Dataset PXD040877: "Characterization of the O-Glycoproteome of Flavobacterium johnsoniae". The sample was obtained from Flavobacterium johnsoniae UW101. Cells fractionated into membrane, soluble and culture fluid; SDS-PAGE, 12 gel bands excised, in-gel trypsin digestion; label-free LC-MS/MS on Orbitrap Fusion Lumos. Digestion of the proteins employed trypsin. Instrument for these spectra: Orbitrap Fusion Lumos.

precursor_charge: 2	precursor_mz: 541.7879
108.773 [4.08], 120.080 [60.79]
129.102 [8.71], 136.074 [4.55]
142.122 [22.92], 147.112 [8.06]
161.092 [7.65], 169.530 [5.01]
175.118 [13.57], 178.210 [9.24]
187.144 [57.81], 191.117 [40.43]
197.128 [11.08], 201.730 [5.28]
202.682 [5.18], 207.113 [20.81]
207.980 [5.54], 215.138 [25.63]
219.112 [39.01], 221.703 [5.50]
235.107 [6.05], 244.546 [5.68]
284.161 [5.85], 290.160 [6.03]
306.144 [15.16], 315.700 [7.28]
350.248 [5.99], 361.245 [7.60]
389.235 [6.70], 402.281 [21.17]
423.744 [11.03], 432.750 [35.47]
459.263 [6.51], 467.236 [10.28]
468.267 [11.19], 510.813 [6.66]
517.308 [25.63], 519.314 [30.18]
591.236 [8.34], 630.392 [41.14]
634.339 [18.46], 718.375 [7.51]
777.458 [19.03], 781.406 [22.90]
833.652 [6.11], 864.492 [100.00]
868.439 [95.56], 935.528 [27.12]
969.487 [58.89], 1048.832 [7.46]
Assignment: ITSFDGTTLK - confident
Elemental formula: C48H79N11O17; Calculated mass: 1081.5655 Da; Error: -4.0 ppm; Explained intensity: 44%; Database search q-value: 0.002; From protein: Hypothetical lipoprotein (Fjoh_3698, A5FDJ8); Location: 152-161; Order taken from the database: G6-T7, T8-L9
Ions assigned:
y1 +K 147.11
y3 +TL 361.25
y5 +GT 519.31
y6 +D 634.34
y7 +F 781.41
y8 +S 868.44
y9 +T 969.49
b2 +IT 215.14
y1-18 129.10
b2-18 197.13
b3-18 284.16
a2 187.14
internal-SF-28 207.11
internal-SF 235.11
imm. F 120.08
Further peaks fit a co-eluting peptide: FASFIDKVR/2 at m/z 541.80, with y1 175.12, b2 219.11, b3 306.14, y3 402.28, y4 517.31, y5 630.39, y6 777.46, y7 864.49, y8 935.53